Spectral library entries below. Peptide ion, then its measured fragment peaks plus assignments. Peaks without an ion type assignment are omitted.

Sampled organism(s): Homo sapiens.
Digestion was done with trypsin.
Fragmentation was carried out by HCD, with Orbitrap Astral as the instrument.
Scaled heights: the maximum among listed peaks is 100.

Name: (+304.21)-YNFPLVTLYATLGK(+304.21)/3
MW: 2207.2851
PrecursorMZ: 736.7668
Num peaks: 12
120.08 27 F immonium
136.08 5 Y immonium
305.21 5 tag ion
451.32 14 y1
508.34 100 y2
582.32 19 b2
621.43 19 y3
701.39 14 a3
722.47 14 y4
729.39 74 b3
939.52 34 b5
956.57 6 y6
Confidence: very strong, 99%